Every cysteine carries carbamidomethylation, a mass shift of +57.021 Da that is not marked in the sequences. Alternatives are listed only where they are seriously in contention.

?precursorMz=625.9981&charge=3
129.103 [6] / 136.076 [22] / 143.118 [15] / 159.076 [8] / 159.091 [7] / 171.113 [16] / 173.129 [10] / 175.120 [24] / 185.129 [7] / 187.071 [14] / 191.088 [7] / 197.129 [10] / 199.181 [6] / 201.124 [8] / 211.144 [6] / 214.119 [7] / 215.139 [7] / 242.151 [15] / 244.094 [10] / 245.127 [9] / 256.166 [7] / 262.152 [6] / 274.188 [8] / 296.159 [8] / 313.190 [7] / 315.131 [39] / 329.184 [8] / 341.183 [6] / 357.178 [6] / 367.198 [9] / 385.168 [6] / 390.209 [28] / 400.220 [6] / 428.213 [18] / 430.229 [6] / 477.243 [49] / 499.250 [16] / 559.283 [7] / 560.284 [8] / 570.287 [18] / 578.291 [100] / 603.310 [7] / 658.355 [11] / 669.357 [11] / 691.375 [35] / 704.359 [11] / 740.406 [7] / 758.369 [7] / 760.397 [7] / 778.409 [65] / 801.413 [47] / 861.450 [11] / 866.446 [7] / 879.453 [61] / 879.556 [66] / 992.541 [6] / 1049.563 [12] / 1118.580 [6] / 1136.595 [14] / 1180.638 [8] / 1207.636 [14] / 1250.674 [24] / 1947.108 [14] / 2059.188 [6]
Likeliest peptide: ADQLAAVASGLTSLTSGASR (prob. 99%)
Chemical formula: C77H134N24O30
Precursor mass error: +1.4 ppm
Share of listed intensity explained: 69%
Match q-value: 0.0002
Observed mass: 1874.972 Da
Peak annotations: [(143.118, "int. AV-CO"), (159.076, "a2"), (171.113, "int. AV"), (173.129, "int. SL-CO"), (175.120, "y1"), (185.129, "int. LA"), (187.071, "b2"), (197.129, "int. LT-H2O"), (201.124, "int. SL"), (215.139, "int. LT"), (242.151, "int. QL"), (244.094, "int. DQ"), (245.127, "y2-NH3"), (256.166, "int. LAA"), (262.152, "y2"), (313.190, "int. QLA"), (315.131, "b3"), (329.184, "int. AVAS"), (357.178, "int. DQL"), (390.209, "y4"), (400.220, "a4"), (428.213, "b4"), (477.243, "y5"), (499.250, "b5"), (560.284, "y6-H2O"), (570.287, "b6"), (578.291, "y6"), (669.357, "b7"), (691.375, "y7"), (760.397, "y8-H2O"), (778.409, "y8"), (861.450, "y9-H2O"), (866.446, "b10-H2O"), (879.453, "y9"), (992.541, "y10"), (1049.563, "y11"), (1118.580, "y12-H2O"), (1136.595, "y12"), (1207.636, "y13")]

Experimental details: Source species: Streptomyces rimosus subsp. rimosus. Sample details: material: cells. The digesting enzyme was trypsin. The instrument was Q Exactive HF. These are deconvoluted peaks, so an ion of higher charge, the precursor included, can appear at its 1+ m/z.